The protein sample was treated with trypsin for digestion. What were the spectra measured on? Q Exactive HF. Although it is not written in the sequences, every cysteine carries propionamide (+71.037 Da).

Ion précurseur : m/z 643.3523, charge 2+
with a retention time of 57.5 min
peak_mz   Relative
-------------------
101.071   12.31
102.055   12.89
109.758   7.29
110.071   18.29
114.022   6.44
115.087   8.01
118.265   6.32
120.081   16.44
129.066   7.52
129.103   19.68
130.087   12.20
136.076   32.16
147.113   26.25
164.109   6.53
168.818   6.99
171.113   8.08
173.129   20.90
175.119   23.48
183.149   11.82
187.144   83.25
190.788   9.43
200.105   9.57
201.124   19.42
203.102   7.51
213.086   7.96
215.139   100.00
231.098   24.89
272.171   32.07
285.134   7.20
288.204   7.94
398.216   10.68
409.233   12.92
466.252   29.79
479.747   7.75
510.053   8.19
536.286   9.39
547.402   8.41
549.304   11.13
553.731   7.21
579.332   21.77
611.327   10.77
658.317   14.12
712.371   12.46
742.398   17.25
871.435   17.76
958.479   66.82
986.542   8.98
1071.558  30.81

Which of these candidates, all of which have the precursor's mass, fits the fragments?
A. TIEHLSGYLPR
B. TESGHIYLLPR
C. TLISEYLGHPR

C.

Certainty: very high, 99%
Ions assigned:
175.119: y1
272.171: y2
409.233: y3
466.252: y4
579.332: y5
742.398: y6
871.435: y7
958.479: y8
479.747: y8++
1071.558: y9
536.286: y9++
215.139: b2
187.144: a2
171.113: int. LG
173.129: int. IS-CO
201.124: int. IS
102.055: E immonium
110.071: H immonium
136.076: Y immonium